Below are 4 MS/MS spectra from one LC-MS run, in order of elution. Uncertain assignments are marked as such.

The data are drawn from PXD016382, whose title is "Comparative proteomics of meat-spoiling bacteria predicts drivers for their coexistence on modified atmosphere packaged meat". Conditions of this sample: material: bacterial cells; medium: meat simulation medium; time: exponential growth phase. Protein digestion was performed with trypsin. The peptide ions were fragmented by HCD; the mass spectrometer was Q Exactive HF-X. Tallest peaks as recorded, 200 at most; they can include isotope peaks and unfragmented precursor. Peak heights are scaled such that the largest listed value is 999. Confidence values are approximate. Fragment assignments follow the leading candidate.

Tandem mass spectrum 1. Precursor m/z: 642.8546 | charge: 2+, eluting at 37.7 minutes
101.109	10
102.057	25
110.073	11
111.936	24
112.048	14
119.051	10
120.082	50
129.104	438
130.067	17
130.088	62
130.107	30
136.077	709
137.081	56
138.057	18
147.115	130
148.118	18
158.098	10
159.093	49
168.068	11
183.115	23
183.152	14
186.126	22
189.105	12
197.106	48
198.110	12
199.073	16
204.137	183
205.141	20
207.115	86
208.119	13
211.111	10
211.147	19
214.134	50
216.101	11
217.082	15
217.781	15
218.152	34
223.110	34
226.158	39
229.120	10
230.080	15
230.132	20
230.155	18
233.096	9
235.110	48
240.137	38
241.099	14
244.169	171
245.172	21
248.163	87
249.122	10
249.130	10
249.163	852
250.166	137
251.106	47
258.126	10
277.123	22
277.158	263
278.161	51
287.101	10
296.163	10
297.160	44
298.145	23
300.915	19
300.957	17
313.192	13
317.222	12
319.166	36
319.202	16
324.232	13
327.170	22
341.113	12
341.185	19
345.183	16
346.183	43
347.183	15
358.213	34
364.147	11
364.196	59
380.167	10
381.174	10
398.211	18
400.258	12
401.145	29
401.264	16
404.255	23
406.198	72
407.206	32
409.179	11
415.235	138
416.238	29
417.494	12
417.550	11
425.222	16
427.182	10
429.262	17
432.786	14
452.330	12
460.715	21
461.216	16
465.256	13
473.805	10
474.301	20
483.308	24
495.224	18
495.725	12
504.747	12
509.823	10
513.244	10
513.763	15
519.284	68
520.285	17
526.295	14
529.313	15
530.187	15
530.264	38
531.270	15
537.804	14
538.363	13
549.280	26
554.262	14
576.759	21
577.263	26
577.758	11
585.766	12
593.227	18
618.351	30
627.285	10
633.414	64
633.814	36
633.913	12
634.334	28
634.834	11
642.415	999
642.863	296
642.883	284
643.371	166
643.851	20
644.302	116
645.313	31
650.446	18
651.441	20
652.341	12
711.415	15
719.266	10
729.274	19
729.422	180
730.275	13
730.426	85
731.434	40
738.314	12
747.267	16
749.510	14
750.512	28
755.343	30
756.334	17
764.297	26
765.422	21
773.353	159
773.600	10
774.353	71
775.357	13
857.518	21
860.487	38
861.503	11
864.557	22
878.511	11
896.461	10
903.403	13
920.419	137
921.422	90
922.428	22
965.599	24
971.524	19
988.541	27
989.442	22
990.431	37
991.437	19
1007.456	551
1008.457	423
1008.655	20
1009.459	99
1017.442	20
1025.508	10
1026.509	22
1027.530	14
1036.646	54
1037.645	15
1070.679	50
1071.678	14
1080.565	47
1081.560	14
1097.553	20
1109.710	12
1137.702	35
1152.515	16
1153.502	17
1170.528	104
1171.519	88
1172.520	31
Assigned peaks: y1 = 147.115, y2 = 218.152, y3 = 317.222, y4 = 404.255, y5 = 519.284, y6 = 618.351, y8 = 860.487, y9 = 988.541, b3 = 297.160, b4 = 425.222, b5 = 554.262, y1-H2O = 129.104, y1-NH3 = 130.088, y9-NH3 = 971.524, parent-NH3++ = 634.334, Imm-K = 101.109, Imm-E = 102.057, y1-H2O isotope = 130.107, y1 isotope = 148.118, y5 isotope = 520.285, parent-NH3++ isotope = 634.834
Sequences that fit: {"AN[-17.0265]KQELVDSVAK": 0.30}
Precursor neutral mass: 1283.695 Da

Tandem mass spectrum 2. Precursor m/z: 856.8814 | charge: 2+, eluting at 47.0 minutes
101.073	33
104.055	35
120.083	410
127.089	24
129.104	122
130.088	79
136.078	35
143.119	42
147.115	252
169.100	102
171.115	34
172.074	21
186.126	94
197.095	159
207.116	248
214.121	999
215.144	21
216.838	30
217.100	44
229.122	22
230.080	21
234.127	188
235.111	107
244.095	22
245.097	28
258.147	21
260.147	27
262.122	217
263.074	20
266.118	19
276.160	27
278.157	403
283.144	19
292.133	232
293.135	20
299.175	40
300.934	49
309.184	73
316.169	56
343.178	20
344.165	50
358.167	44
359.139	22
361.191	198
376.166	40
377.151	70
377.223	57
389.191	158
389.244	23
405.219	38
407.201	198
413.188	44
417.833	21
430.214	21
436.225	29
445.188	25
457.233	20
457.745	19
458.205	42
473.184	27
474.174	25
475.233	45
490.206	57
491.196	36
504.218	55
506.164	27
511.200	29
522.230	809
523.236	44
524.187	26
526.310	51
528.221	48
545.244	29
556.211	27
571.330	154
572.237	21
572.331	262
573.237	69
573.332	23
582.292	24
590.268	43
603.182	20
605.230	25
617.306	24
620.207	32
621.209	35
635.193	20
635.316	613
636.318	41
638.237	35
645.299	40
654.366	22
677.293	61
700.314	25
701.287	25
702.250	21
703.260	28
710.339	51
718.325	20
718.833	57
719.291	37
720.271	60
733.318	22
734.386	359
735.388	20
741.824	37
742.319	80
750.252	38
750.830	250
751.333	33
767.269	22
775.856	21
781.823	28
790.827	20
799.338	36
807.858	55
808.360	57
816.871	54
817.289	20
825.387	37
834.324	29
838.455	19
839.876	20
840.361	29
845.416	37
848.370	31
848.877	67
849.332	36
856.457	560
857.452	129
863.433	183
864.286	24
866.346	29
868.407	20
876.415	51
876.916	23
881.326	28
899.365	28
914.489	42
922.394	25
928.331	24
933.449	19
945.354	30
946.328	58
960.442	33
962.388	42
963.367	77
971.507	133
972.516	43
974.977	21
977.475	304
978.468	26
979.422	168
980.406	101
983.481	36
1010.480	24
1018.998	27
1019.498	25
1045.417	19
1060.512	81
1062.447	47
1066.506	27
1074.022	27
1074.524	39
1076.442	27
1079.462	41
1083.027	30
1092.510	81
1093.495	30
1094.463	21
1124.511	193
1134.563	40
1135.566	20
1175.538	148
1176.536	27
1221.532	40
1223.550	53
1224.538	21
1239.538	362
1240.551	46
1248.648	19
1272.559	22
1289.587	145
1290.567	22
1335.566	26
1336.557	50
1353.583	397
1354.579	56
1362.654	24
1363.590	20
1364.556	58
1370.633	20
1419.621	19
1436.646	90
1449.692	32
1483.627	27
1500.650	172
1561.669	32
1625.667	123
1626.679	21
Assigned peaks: y1 = 147.115, y3 = 436.225, y5 = 635.316, y8 = 922.394, y9 = 979.422, y10 = 1092.510, y11 = 1223.550, y12 = 1370.633, b2 = 172.074, b5 = 490.206, b9 = 848.370, y1-H2O = 129.104, y1-NH3 = 130.088, y6-NH3 = 733.318, y9-NH3 = 962.388, y12-NH3 = 1353.583, y12-NH3++ = 677.293, b5-NH3 = 473.184, Imm-Q = 101.073, Imm-M = 104.055, Imm-F = 120.083, y5 isotope = 636.318, y12-NH3 isotope = 1354.579
Sequences that fit: {"NGGNFMIGGDDAQAW[+31.9898]K": 0.25}
Precursor neutral mass: 1711.748 Da

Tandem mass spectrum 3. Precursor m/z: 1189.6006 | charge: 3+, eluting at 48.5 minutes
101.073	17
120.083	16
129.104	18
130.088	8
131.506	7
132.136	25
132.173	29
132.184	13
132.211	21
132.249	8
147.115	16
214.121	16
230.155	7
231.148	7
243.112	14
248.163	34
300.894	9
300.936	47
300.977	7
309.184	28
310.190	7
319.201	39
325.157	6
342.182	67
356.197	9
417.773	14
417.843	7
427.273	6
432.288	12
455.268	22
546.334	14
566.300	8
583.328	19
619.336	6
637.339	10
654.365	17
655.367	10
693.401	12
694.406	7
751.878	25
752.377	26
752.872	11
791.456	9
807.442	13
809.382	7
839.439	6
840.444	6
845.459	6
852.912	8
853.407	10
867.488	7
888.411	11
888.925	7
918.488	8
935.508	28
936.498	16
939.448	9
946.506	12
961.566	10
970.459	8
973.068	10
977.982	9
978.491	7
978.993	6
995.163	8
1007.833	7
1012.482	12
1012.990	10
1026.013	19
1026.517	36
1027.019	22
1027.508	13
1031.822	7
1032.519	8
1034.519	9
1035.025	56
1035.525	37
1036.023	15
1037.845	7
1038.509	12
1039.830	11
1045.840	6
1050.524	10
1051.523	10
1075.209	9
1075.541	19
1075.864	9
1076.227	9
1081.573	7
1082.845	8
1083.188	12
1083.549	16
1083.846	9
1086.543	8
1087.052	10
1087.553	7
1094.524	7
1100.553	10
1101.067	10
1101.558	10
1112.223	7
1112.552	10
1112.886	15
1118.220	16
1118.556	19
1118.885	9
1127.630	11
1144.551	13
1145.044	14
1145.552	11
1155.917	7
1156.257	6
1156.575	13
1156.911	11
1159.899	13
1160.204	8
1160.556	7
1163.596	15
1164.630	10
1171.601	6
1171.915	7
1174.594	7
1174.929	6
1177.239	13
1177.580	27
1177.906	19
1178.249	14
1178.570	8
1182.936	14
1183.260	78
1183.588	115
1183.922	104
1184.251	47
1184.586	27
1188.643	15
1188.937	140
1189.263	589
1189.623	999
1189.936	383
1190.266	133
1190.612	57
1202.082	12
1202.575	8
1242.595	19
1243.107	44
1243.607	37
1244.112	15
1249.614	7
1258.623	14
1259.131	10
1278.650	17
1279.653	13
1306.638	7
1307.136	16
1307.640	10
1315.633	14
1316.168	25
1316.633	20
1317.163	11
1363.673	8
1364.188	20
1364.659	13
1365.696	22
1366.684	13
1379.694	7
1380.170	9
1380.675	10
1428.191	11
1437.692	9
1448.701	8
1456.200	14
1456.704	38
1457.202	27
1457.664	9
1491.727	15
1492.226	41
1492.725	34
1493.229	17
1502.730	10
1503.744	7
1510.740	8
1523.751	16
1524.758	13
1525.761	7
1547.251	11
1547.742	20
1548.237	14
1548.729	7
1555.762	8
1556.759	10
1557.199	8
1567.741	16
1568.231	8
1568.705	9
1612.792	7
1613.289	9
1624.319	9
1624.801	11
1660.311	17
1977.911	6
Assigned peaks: y1 = 147.115, y2 = 248.163, y3 = 319.201, y4 = 432.288, y5 = 546.334, y6 = 693.401, y7 = 807.442, y8 = 935.508, y9 = 1050.524, y11 = 1278.650, y12 = 1365.696, y13 = 1502.730, y13++ = 751.878, y14++ = 809.382, y15++ = 852.912, y18++ = 1012.482, y22++ = 1242.595, y23++ = 1306.638, y25++ = 1428.191, y26++ = 1456.704, y27++ = 1492.226, y29++ = 1612.792, y29+++ = 1075.541, y30+++ = 1118.220, b2 = 214.121, b3 = 342.182, b4 = 455.268, b5 = 583.328, b6 = 654.365, b8 = 839.439, b19++ = 1032.519, b21++ = 1144.551, b22++ = 1202.082, b23++ = 1258.623, b25++ = 1380.170, b27++ = 1510.740, b28++ = 1567.741, y1-H2O = 129.104, y1-NH3 = 130.088, y2-H2O = 230.155, y8-NH3 = 918.488, y28-H2O++ = 1547.251, b3-NH3 = 325.157, b5-NH3 = 566.300, b6-NH3 = 637.339, b23-H2O++ = 1249.614, b24-H2O++ = 1307.136, a4 = 427.273, parent-H2O+++ = 1183.260, parent+++ = 1189.263, internal NQ = 243.112, internal NQL = 356.197, Imm-Q = 101.073, Imm-F = 120.083, b6 isotope = 655.367, y6 isotope = 694.406, y13++ isotope = 752.377, y13++ 2nd isotope = 752.872, b8 isotope = 840.444, y15++ isotope = 853.407, y18++ isotope = 1012.990, y9 isotope = 1051.523, y30+++ isotope = 1118.556, y30+++ 2nd isotope = 1118.885, b21++ isotope = 1145.044, b21++ 2nd isotope = 1145.552, parent-H2O+++ isotope = 1183.588, parent-H2O+++ 2nd isotope = 1183.922, parent-H2O+++ 3rd isotope = 1184.251, b22++ isotope = 1202.575, y22++ isotope = 1243.107, y22++ 2nd isotope = 1243.607, y22++ 3rd isotope = 1244.112, b23++ isotope = 1259.131, y11 isotope = 1279.653, b24-H2O++ isotope = 1307.640, b25++ isotope = 1380.675, y26++ isotope = 1457.202, y27++ isotope = 1492.725, y27++ 2nd isotope = 1493.229, y13 isotope = 1503.744, y28-H2O++ isotope = 1547.742, y28-H2O++ 2nd isotope = 1548.237, y28-H2O++ 3rd isotope = 1548.729, b28++ isotope = 1568.231, y29++ isotope = 1613.289
Sequences that fit: {"VNQLQAGQN[+0.9840]KPVTYFTASDHSDLDQNFNLATK selected as M+1": 0.80, "VNQLQAGQ[+0.9840]NKPVTYFTASDHSDLDQNFNLATK selected as M+1": 0.10}
Precursor neutral mass: 3565.780 Da (M+1 peak)

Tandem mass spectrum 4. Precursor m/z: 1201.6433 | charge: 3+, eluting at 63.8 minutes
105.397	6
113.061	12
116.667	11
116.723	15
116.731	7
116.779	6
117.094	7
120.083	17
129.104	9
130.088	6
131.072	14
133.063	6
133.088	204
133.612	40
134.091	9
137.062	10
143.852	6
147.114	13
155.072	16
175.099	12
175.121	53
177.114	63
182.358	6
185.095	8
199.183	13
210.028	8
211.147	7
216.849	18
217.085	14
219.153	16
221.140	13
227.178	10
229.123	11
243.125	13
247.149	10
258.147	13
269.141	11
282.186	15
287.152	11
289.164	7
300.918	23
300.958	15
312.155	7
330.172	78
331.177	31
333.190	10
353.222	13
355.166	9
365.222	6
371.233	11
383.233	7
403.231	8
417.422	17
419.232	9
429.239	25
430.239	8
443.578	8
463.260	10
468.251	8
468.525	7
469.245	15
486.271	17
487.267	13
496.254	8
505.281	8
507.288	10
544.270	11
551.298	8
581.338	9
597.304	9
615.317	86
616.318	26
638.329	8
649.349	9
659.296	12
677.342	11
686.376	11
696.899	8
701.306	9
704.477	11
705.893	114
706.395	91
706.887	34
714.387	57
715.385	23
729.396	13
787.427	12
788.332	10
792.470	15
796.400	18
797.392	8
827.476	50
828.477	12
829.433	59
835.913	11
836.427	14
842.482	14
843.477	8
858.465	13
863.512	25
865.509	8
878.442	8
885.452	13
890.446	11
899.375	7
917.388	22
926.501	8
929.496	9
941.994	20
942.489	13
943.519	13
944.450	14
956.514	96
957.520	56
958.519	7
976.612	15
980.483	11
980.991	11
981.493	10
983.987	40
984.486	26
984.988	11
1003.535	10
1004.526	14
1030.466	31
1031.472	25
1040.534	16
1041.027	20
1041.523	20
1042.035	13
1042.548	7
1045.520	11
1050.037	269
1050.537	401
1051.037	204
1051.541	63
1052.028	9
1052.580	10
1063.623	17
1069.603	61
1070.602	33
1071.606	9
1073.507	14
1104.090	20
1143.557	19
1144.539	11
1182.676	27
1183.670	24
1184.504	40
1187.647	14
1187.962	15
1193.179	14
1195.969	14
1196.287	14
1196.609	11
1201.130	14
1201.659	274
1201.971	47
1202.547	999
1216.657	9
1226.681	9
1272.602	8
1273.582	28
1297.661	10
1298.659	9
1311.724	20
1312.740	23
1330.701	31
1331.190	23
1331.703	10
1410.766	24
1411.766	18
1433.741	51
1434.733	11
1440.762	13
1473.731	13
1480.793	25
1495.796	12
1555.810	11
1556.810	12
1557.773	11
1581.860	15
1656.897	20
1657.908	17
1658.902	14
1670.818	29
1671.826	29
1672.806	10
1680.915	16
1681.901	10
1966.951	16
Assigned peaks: y1 = 147.114, y4 = 505.281, y6 = 677.342, y8 = 890.446, y9 = 1003.535, y11 = 1216.657, y17 = 1966.951, y17++ = 983.987, y18++ = 1040.534, y24++ = 1330.701, b2 = 258.147, b3 = 371.233, b6 = 729.396, b7 = 842.482, b8 = 943.519, b12 = 1297.661, b12++ = 649.349, b13 = 1410.766, b13++ = 705.893, y1-NH3 = 130.088, y6-H2O++ = 330.172, b3-H2O = 353.222, b4-H2O = 468.251, b8-NH3 = 926.501, b8-H2O++ = 463.260, a1 = 129.104, parent-NH3+++ = 1195.969, b13++ isotope = 706.395, y17++ isotope = 984.486, y17++ 2nd isotope = 984.988, y18++ isotope = 1041.027, y18++ 2nd isotope = 1041.523, b12 isotope = 1298.659, b13 isotope = 1411.766
Sequences that fit: {"[+43.0058]-LTIDKDITPGEAIIIPDNTWHNVINVGDQVMK": 0.35}
Precursor neutral mass: 3601.908 Da